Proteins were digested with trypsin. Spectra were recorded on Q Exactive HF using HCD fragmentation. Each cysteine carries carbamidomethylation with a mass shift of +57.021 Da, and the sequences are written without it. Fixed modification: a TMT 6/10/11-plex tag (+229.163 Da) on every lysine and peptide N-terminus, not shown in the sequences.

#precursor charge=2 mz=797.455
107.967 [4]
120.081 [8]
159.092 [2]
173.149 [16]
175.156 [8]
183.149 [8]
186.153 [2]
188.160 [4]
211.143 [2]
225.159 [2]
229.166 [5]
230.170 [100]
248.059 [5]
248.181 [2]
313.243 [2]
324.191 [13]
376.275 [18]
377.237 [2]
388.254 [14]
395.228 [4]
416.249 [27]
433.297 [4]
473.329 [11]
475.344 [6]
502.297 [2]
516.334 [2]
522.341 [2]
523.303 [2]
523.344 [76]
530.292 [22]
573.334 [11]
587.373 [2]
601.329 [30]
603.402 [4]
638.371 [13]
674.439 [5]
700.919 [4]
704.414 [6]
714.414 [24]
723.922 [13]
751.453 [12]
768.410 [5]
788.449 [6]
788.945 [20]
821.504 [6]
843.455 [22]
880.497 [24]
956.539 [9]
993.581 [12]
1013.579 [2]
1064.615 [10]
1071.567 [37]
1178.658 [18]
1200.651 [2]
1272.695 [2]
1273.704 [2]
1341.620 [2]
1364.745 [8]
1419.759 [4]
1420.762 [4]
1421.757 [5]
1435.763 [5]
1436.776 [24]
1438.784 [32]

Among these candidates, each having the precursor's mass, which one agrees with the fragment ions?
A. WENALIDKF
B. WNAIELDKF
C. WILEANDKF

B (WNAIELDKF).

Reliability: 99%
Annotated peaks:
m/z 230.170: intact tag
m/z 523.344: y2
m/z 1071.567: b7
m/z 601.329: b3
m/z 416.249: b1
m/z 714.414: b4
m/z 880.497: y5
m/z 530.292: b2
m/z 843.455: b5
m/z 788.945: parent-NH3++
m/z 1178.658: y8
m/z 388.254: a1
m/z 638.371: y3
m/z 993.581: y6
m/z 751.453: y4
m/z 573.334: a3
m/z 1064.615: y7
m/z 956.539: b6
m/z 120.081: immonium F
m/z 788.449: parent-H2O++
m/z 502.297: a2
m/z 159.092: immonium W